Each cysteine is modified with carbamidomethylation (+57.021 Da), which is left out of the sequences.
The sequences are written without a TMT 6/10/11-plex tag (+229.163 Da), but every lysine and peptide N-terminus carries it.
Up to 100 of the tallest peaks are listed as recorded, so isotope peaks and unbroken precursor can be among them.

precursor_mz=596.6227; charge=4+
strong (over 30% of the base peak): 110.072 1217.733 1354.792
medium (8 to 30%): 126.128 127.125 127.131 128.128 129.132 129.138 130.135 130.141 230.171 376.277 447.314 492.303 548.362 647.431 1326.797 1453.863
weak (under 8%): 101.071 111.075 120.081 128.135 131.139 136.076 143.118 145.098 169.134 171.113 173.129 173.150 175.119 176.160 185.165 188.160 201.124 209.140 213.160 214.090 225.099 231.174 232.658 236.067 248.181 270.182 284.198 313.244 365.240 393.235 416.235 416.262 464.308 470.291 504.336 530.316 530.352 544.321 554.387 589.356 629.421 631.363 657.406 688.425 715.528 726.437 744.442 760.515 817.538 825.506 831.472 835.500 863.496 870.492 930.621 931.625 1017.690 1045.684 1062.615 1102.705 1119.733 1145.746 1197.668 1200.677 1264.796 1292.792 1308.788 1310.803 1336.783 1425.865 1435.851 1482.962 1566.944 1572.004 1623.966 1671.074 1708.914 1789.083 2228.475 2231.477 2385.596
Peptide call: YVPVKGDHVIGIVTAK (99%)
Elemental formula: C103[13C]12H190N23[15N]3O27
Theoretical neutral mass: 2382.4607 Da
Precursor error: +0.4 ppm
Bond coverage: 15 of 15
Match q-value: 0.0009
From protein: Exosome complex component RRP40 (EXOSC3, Q9NQT5)
Protein's organism: Homo sapiens
Precursor neutral mass: 2382.462 Da
Order not fixed by the main ion series: none
Peak assignments:
- 110.072: imm(H)
- 111.075: imm(H) iso1
- 126.128: reporter
- 127.125: reporter
- 127.131: reporter
- 128.128: reporter
- 128.135: reporter
- 129.132: reporter
- 129.138: reporter
- 130.135: reporter
- 130.141: reporter
- 131.139: reporter
- 136.076: imm(Y)
- 143.118: int IG-CO
- 171.113: int IG
- 173.129: int VT-CO
- 185.165: int VI-CO
- 201.124: int VT
- 213.160: int VI
- 230.171: whole tag
- 231.174: whole tag iso1
- 270.182: int VIG
- 284.198: int IGI
- 365.240: a1
- 376.277: y1
- 393.235: b1
- 447.314: y2
- 464.308: a2
- 492.303: b2
- 530.316: int KGD
- 530.352: y3-H2O
- 548.362: y3
- 554.387: int PVK
- 589.356: b3
- 629.421: y4-H2O
- 647.431: y4
- 688.425: b4
- 726.437: int PVKGD
- 760.515: y5
- 817.538: y6
- 863.496: int PVKGDH
- 930.621: y7
- 1017.690: a5
- 1045.684: b5
- 1102.705: b6
- 1217.733: b7
- 1326.797: a8
- 1336.783: b8-H2O
- 1354.792: b8
- 1425.865: a9
- 1435.851: b9-H2O
- 1453.863: b9
- 1566.944: b10
- 1623.966: b11

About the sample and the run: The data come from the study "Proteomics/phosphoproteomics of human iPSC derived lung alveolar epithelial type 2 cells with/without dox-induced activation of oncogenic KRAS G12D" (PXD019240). The sample material stems from Homo sapiens. Sample details: strain: iPSC line with NKX2-1 GFP and SFTPC tdTomato reporters; material: iPSC-derived alveolar epithelial type 2 cells; genotype: doxycycline-inducible KRAS G12D in AAVS1; extract: whole proteome; tmt mix: doxycycline vs vehicle. Digestion was done with trypsin. The instrument in this experiment was Q Exactive HF-X. Charge deconvolution was applied to those fragments whose charge was readable.